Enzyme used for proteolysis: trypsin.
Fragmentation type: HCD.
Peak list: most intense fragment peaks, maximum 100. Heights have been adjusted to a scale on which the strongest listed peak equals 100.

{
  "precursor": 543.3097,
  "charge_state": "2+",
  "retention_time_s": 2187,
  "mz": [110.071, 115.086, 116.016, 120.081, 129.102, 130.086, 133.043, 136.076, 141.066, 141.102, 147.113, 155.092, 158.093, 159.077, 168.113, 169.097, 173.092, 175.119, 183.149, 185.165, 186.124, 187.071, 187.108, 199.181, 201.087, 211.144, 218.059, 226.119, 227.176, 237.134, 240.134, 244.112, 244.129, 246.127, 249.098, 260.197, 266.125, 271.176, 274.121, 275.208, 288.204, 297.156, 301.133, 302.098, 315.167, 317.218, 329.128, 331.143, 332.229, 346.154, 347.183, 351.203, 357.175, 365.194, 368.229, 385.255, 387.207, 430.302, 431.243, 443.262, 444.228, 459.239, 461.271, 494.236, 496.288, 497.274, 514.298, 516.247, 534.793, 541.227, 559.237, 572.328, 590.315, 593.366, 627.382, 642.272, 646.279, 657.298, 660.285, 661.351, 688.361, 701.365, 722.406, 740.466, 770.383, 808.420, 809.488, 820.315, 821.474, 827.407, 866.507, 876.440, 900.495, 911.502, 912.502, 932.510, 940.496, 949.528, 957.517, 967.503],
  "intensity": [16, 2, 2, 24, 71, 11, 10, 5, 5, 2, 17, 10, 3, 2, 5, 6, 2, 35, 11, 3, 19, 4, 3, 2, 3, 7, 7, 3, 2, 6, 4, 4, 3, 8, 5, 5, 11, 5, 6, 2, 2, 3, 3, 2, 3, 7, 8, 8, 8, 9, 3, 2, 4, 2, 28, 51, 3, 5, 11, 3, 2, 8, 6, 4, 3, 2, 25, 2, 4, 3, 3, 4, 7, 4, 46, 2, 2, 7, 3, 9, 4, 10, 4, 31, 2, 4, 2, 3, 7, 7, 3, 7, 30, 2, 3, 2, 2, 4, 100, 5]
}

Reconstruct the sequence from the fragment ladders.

For precursor m/z 543.3097 and charge 2+: neutral mass 1084.605 Da.

y series read C-terminus first; origin at water plus a proton (19.018):
y1 175.119: +156.101 = R
y2 288.204: +113.085 = L/I
y3 385.255: +97.051 = P
y4 514.298: +129.043 = E
y5 627.382: +113.084 = L/I
y6 740.466: +113.084 = L/I
y7 900.495: +160.029 = C(+57.02)
y8 957.517: +57.022 = G
MH+ - last y ion: 128.10 = K

With a proton (1.007) as the starting point, the b ladder from the N-terminus reads:
b2 186.124: +185.117 = tentatively G + K, order unknown
b3 346.154: +160.030 = C(+57.02)
b4 459.239: +113.085 = L/I
b5 572.328: +113.089 = L/I
b6 701.365: +129.037 = E
b8 911.502: +210.137 = tentatively L/I + P, order unknown
How far from the last b ion to MH+ minus water? 156.10 = R

The match is KGC[Carbamidomethyl]LLEPIR (calculated mass 1084.606 Da). Caveat: nothing in these steps tells L from I.

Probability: 99%
Ions assigned: {"133.043": "Imm-C(cam)", "158.093": "y1-17", "168.113": "b2-18", "169.097": "b2-17", "175.119": "y1", "183.149": "internal PI-28", "186.124": "b2", "199.181": "internal LL-28", "211.144": "internal PI", "218.059": "internal GC[Carbamidomethyl]", "227.176": "internal LL", "246.127": "internal C[Carbamidomethyl]L-28", "271.176": "y2-17", "274.121": "internal C[Carbamidomethyl]L", "288.204": "y2", "329.128": "b3-17", "331.143": "internal GC[Carbamidomethyl]L", "346.154": "b3", "368.229": "y3-17", "385.255": "y3", "387.207": "internal C[Carbamidomethyl]LL", "431.243": "a4", "444.228": "internal GC[Carbamidomethyl]LL", "459.239": "b4", "496.288": "y4-18", "497.274": "y4-17", "514.298": "y4", "516.247": "internal C[Carbamidomethyl]LLE", "534.793": "precursor-17^2", "572.328": "b5", "627.382": "y5", "701.365": "b6", "740.466": "y6", "900.495": "y7", "911.502": "b8", "912.502": "b8 isotope", "940.496": "y8-17", "957.517": "y8"}